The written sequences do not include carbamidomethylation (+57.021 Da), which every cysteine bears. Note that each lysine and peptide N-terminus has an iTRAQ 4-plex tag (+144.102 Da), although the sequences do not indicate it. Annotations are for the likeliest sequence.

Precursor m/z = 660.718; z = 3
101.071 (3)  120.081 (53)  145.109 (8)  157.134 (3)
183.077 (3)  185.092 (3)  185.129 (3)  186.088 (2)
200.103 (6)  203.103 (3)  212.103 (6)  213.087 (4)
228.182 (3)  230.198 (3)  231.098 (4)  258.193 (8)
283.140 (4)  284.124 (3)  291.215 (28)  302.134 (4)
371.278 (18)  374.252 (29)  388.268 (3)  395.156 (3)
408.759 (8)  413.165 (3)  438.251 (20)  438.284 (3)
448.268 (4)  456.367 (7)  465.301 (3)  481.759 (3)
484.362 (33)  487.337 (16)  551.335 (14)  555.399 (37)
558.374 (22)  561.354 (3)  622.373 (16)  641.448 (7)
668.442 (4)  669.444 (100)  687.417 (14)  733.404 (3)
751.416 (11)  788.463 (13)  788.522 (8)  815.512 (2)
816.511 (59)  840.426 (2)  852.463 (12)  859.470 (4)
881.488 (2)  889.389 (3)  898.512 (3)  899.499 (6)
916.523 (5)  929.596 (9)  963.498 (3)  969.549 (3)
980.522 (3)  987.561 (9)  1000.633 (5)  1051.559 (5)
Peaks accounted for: imm(Q) 101.071, imm(F) 120.081, intact tag 145.109, LA-CO internal 157.134, LA internal 185.129, AN internal 186.088, AQ internal 200.103, TE-CO internal 203.103, TE-H2O internal 213.087, a1 230.198, TE internal 231.098, b1 258.193, TEA-H2O internal 284.124, y1 291.215, TEA internal 302.134, b2 371.278, y2-CH4SO 374.252, y2 438.251, a3 456.367, y7-H2O++ 481.759, b3 484.362, y3-CH4SO 487.337, y3 551.335, b4 555.399, y4-CH4SO 558.374, y4 622.373, a5 641.448, b5 669.444, y5-CH4SO 687.417, y5-H2O 733.404, y5 751.416, y6-CH4SO 788.463, a6 788.522, b6 816.511, y6 852.463, y7-CH4SO 916.523, b7 929.596, y7-NH3 963.498, y7 980.522, y8-CH4SO 987.561, b8 1000.633, y8 1051.559
Candidate sequences:
* ILLANFLAQTEALM[Oxidation]K, probability 99%
PTMs: oxidation on M14
Share of listed intensity explained: 89%
Residues whose order the peaks leave open: none

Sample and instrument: The sample derives from Mus musculus. Sample details: material: sperm; itraq mix: Cmtm4 knockout and wild type. The digestion used trypsin. Instrument for these spectra: Q Exactive.